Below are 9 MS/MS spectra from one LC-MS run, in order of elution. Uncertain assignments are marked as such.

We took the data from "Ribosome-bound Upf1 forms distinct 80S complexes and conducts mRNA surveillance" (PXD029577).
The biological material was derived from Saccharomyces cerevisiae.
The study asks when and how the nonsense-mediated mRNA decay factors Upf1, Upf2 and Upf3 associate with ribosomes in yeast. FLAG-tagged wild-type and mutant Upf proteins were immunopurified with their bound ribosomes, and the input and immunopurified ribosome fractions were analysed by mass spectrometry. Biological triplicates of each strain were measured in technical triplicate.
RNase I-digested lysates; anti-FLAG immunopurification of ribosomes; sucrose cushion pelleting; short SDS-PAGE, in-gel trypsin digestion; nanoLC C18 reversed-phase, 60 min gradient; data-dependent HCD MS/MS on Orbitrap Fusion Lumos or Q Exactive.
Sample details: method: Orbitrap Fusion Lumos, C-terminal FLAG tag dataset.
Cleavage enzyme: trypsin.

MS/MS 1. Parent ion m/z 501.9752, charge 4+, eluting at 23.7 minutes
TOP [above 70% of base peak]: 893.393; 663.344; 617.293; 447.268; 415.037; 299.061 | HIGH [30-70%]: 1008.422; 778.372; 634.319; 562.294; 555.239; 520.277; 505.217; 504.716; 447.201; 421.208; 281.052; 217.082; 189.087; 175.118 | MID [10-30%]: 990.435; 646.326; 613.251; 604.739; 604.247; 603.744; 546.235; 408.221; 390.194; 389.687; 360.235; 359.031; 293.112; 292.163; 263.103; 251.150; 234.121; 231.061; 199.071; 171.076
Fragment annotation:
y4: 447.27
y8: 893.39
b5-NH3: 617.29
y6: 663.34
y7: 778.37
y5: 562.29
b4: 520.28
y10++: 555.24
b3: 421.21
b5: 634.32
y8++: 447.20
y9: 1008.42
internal DT-CO: 189.09
y9++ isotope: 505.22
y9++: 504.72
y1: 175.12
internal DT: 217.08
y11-H2O++ isotope: 604.25
y11-H2O++: 603.74
internal DT-H2O: 199.07
y7++: 389.69
internal FD: 263.10
internal YE: 293.11
b2: 292.16
y3: 360.24
y10-H2O++: 546.24
internal DD: 231.06
Match: KYEVNFDTDDDTDSGKR - 99%
Modified residues: none; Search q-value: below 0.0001; Protein: Protein BCP1 (BCP1, Q06338); Organism: Saccharomyces cerevisiae; Precursor neutral mass: 2003.872 Da

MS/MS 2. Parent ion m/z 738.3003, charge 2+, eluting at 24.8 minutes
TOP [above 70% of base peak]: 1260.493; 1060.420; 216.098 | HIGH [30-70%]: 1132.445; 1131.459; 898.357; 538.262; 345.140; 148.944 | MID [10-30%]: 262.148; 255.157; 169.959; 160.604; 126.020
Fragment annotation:
y8: 1060.42
y10: 1260.49
b2: 216.10
y9: 1131.46
b3: 345.14
y4: 538.26
y2: 262.15
Match: SQEAYEDDEFSR - 90%
Modified residues: none; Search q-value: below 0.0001; Protein: Protein SPP41 (SPP41, P38904); Organism: Saccharomyces cerevisiae; Precursor neutral mass: 1474.586 Da

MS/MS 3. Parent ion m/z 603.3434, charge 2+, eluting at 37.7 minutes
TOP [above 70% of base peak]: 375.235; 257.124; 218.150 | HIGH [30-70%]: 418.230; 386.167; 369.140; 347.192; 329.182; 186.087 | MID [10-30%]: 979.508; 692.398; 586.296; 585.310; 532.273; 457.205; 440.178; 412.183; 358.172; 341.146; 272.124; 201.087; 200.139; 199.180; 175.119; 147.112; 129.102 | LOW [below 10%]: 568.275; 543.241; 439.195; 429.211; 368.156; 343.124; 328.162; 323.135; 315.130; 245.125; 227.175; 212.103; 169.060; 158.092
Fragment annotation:
y1-H2O: 129.10
a2: 199.18
y1: 147.11
y6: 692.40
y9: 979.51
b2: 227.18
Match: LIATDPTFLSK - 90%
Modified residues: none; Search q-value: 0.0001; Protein: Putative protease AXL1 (AXL1, P40851); Organism: Saccharomyces cerevisiae; Precursor neutral mass: 1204.672 Da

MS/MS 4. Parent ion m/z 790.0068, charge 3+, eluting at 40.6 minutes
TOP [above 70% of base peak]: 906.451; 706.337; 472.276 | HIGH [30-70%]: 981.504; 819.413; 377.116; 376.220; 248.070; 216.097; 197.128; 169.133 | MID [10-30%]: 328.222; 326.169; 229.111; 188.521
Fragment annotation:
y8: 906.45
y6: 706.34
y3: 376.22
internal SQ: 216.10
b2: 248.07
b3: 377.12
y7: 819.41
Match: SC(cam)EFC(cam)SFELSSQSLSDQTQK - 90%
Modified residues: carbamidomethylation on C2 and carbamidomethylation on C5; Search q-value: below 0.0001; Protein: Sterol O-acyltransferase 2 (ARE2, P53629); Organism: Saccharomyces cerevisiae; Precursor neutral mass: 2366.999 Da

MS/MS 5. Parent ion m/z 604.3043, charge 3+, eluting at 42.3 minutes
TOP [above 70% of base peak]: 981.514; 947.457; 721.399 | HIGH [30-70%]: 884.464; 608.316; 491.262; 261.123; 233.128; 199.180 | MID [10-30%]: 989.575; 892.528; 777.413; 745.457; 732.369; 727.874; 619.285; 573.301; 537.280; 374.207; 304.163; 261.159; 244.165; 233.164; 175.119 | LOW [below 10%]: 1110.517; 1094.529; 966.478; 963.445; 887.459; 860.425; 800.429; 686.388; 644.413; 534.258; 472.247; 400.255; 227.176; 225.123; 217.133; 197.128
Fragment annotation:
y5: 573.30
y2: 244.17
y7: 800.43
y8: 887.46
y6: 686.39
b4: 534.26
y4: 472.25
Match: QYELYNLSNLTNNPK - 90%
Modified residues: none; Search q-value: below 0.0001; Protein: Increased sodium tolerance protein 2 (IST2, P38250); Organism: Saccharomyces cerevisiae; Precursor neutral mass: 1809.891 Da
Apparently also in the isolation window: IIPYIASQFR/2 at m/z 604.34, with y1 175.12, b2 227.18, y4 537.28, y5 608.32, y6 721.40, y7 884.46, y8 981.51

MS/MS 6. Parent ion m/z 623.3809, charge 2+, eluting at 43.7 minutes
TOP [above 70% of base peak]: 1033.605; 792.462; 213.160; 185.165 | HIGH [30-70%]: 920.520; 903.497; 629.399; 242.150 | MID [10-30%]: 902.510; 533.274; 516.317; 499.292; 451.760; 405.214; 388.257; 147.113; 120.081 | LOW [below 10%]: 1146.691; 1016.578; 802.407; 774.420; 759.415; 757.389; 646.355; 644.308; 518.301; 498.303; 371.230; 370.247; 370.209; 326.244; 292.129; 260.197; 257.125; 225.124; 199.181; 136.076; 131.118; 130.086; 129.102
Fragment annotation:
a2: 185.17
y6: 792.46
b2: 213.16
y8: 1033.61
y7: 920.52
y7-NH3: 903.50
internal IQ: 242.15
y5: 629.40
internal IQY: 405.21
y4: 516.32
y3: 388.26
y4-NH3: 499.29
y1: 147.11
internal QYLQ: 533.27
y3-NH3: 371.23
b3: 326.24
y4-H2O: 498.30
internal QQ: 257.13
internal LQQ: 370.21
y1-NH3: 130.09
y1-H2O: 129.10
imm Y: 136.08
internal IIQY: 518.30
y3-H2O: 370.25
y9: 1146.69
y2: 260.20
y8-NH3: 1016.58
internal QY: 292.13
Match: VIIQYLQQLK - 99%
Modified residues: none; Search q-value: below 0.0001; Protein: Dolichol-phosphate mannosyltransferase (DPM1, P14020); Organism: Saccharomyces cerevisiae; Precursor neutral mass: 1244.747 Da

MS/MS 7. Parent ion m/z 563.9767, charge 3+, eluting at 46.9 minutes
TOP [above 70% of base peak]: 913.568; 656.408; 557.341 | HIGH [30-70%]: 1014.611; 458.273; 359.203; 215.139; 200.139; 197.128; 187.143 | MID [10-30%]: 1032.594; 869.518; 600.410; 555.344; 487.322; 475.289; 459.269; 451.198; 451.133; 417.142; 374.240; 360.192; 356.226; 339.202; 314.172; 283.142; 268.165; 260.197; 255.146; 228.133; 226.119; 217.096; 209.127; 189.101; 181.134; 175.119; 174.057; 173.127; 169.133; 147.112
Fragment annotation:
y5: 557.34
y6: 656.41
y4: 458.27
a2: 200.14
y3: 359.20
y1: 175.12
y8: 869.52
y2-NH3: 255.15
b2: 228.13
Match: NLDTTLYNVVVVSPR - 99%
Modified residues: none; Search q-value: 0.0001; Protein: External NADH-ubiquinone oxidoreductase 1, mitochondrial (NDE1, P40215); Organism: Saccharomyces cerevisiae; Precursor neutral mass: 1688.908 Da

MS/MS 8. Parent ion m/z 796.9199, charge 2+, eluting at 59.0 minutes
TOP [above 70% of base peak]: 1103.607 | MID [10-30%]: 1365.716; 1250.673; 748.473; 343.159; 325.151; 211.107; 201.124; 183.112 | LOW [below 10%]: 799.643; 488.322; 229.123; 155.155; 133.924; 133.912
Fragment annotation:
y9: 1103.61
b3-H2O: 325.15
b3: 343.16
y10: 1250.67
b2-H2O: 211.11
y6: 748.47
a2: 201.12
y4: 488.32
Match: EVNFPEEFILSIR - 90%
Modified residues: none; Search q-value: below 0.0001; Protein: U3 small nucleolar RNA-associated protein 20 (UTP20, P35194); Organism: Saccharomyces cerevisiae; Precursor neutral mass: 1591.825 Da

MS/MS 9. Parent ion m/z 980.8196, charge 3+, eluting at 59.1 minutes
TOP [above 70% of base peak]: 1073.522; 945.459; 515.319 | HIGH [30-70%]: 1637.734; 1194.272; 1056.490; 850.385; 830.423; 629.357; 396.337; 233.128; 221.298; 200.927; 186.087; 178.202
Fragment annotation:
y5: 515.32
y9: 945.46
y10: 1073.52
y10-NH3: 1056.49
b2: 186.09
y8: 830.42
y6: 629.36
Match: GQPYTETYLSSLIVDSLQDSNNPIGTK - 60%
Precursor neutral mass: 2939.437 Da